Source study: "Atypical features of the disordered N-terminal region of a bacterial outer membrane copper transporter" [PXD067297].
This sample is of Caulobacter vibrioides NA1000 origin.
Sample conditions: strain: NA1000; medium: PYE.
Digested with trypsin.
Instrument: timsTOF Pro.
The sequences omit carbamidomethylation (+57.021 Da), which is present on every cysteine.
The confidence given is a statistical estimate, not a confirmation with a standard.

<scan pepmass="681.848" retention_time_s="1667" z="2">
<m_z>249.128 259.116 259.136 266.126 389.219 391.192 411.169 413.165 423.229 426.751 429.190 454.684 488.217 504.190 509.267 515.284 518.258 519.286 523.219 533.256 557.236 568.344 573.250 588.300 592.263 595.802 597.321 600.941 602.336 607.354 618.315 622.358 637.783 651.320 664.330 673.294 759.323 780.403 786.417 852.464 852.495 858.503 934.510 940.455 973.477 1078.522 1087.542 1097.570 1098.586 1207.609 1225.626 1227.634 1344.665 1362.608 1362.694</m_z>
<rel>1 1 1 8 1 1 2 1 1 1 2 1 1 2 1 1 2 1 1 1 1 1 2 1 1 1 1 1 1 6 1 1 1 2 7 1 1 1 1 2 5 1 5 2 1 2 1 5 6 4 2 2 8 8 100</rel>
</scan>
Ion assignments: 259.136 (y2-NH3) | 266.126 (b2) | 423.229 (y3) | 429.190 (b3) | 519.286 (y4-NH3) | 607.354 (y5) | 934.510 (y9) | 940.455 (b9) | 1087.542 (b10) | 1097.570 (y10) | 1207.609 (y11-H2O) | 1225.626 (y11) | 1362.694 (precursor)
Rank 1: HQYGNGVAIFTR (very strong)
Formula: C61H91N19O17
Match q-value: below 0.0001
Measured neutral mass: 1361.681 Da
Order not shown by the fragments: G4-V7, A8-I9, T11-R12